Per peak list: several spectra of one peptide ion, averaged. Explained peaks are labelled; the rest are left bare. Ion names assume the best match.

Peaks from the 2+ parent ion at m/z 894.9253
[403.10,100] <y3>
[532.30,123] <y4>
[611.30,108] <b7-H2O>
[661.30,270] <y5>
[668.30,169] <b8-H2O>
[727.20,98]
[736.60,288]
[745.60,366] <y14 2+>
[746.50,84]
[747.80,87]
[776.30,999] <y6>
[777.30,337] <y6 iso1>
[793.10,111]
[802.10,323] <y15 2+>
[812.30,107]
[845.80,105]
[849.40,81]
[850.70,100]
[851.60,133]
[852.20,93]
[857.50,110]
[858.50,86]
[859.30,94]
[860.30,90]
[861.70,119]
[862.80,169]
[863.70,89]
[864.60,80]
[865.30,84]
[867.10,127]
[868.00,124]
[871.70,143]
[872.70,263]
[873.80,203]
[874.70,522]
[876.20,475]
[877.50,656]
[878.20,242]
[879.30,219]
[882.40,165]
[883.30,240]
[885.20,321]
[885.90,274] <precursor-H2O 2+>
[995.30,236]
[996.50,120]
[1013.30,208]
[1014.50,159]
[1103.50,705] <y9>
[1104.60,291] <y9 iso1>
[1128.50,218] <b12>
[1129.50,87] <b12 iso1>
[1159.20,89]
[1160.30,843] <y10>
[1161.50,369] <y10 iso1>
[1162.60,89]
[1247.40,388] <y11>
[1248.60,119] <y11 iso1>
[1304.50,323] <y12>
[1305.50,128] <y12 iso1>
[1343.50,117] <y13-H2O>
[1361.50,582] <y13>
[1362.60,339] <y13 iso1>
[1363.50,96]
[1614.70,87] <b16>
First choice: VSIQGGSGPMVDEEEVR (99%)
Molecular formula: C73H121N21O29S; Calculated mass: 1787.8360 Da; Backbone bonds with an ion: 12 of 16; Residues whose order the peaks leave open: V1-S2, P9-V11, E15-V16

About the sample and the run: The sample under study is from Rattus norvegicus. MS/MS fragmentation: CID. Expect fragment mass errors of up to 0.5 m/z.